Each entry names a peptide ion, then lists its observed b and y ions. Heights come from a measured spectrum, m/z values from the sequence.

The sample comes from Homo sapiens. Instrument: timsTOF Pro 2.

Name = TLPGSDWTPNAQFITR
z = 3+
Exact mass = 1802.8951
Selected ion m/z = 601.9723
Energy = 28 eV
M/Z	Relative intensity	ion
389.251	69	y3+
473.759	46	y8++
536.319	76	y4+
664.378	100	y5+
735.415	21	y6+
757.352	50	b7+
795.389	49	y14++
849.458	27	y7+
858.399	76	b8+
946.510	46	y8+
1140.532	41	b11+

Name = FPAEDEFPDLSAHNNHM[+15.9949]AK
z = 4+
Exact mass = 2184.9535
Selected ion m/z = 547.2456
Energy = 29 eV
M/Z	Relative intensity	ion
245.128	17	b2+
316.166	29	b3+
445.208	34	b4+
502.244	18	y4+
513.233	37	y9++
560.235	38	b5+
569.775	22	y10++
616.287	12	y5+
627.288	38	y11++
675.815	63	y12++
689.278	100	b6+
730.330	20	y6+
836.346	39	b7+
867.389	17	y7+
871.384	24	y15++
938.426	14	y8+
1048.426	19	b9+

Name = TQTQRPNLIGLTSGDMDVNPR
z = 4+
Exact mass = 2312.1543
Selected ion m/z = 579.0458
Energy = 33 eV
M/Z	Relative intensity	ion
386.215	58	y3+
470.254	100	b8++
485.283	74	y4+
555.307	100	b10++
600.310	62	y5+
731.350	73	y6+
903.399	42	y8+
990.431	61	y9+
1052.585	26	b9+
1109.606	7	b10+

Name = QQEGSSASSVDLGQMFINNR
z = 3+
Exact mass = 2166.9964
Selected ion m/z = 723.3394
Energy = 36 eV
M/Z	Relative intensity	ion
289.162	12	y2+
386.167	41	b3+
403.205	13	y3+
443.188	18	b4+
516.289	27	y4+
530.221	34	b5+
617.253	13	b6+
653.832	27	y11++
663.357	100	y5+
688.290	29	b7+
775.322	16	b8+
794.398	29	y6+
862.354	22	b9+
922.456	16	y7+
961.422	22	b10+
979.478	27	y8+
1076.449	28	b11+
1092.562	20	y9+
1189.533	15	b12+
1207.589	1	y10+

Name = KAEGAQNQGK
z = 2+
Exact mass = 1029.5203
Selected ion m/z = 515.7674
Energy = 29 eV
M/Z	Relative intensity	ion
645.331	89	y6+
699.342	46	b7+
702.353	85	y7+
831.396	70	y8+
902.433	100	y9+

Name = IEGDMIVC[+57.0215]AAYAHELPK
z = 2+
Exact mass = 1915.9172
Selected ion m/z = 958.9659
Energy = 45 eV
M/Z	Relative intensity	ion
415.182	43	b4+
486.292	51	y4+
546.223	100	b5+
623.351	86	y5+
659.307	58	b6+
694.388	42	y6+
758.375	48	b7+
857.452	48	y7+
918.406	57	b8+
999.526	47	y9+
1060.480	33	b10+
1159.556	50	y10+
1258.625	63	y11+
1673.766	68	b15+